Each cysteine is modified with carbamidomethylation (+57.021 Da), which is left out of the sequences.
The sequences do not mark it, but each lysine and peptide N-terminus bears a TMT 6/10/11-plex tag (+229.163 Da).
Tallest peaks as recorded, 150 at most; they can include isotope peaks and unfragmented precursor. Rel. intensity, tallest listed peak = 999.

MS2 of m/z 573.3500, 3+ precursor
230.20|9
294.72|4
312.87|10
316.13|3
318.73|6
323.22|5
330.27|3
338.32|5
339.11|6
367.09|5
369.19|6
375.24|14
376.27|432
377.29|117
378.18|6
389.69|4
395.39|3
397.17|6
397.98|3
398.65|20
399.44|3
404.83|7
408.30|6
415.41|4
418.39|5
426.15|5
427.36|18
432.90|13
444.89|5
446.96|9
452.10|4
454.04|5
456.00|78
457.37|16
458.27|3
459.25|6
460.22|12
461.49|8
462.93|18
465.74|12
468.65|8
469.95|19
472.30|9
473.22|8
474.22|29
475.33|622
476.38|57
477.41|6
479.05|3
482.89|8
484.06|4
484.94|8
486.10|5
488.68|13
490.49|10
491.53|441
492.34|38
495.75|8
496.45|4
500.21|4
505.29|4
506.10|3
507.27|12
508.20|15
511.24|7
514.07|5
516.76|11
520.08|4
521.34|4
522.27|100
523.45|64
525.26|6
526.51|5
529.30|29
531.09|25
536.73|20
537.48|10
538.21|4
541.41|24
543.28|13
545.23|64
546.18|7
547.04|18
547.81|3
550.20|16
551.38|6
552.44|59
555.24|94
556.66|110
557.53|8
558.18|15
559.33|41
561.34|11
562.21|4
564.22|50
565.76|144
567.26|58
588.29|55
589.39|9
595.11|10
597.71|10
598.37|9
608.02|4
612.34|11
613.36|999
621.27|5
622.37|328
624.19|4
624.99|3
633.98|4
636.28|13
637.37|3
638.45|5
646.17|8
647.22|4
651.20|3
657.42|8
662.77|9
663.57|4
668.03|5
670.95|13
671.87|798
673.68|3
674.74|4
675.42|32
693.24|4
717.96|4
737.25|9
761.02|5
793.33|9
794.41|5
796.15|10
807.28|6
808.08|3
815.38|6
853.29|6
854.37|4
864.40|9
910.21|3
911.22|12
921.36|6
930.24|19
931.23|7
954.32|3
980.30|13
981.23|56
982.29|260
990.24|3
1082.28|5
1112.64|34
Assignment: ETELLDLSLVK - very high, 99%
PTMs: only the fixed ones; Formula: C72[13C]8H138N14[15N]2O24; Theoretical neutral mass: 1717.0279 Da; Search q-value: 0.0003; Organism: Mus musculus; Measured neutral mass: 1717.028 Da; Residues whose order the peaks leave open: E1-L7
Assignments:
b9-H2O(2+)	613.36
b10(2+)	671.87
y2	475.33
y1	376.27
b9(2+)	622.37
b8(2+) or y8(2+)	565.76
y1 13C	377.29
y8-H2O(2+) or b8-H2O(2+)	556.66
b7(2+)	522.27
y2 13C	476.38
y3	588.29
y4	675.42
y3 13C	589.39

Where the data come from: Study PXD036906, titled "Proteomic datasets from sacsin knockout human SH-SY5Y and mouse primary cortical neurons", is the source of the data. The biological source of the sample is Mus musculus. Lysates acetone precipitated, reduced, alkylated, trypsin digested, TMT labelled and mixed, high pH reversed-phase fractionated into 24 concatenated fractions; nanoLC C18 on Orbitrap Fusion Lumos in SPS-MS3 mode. Protease used: trypsin. MS/MS fragmentation: CID. Fragments were measured at unit resolution, so match them within 0.5 m/z.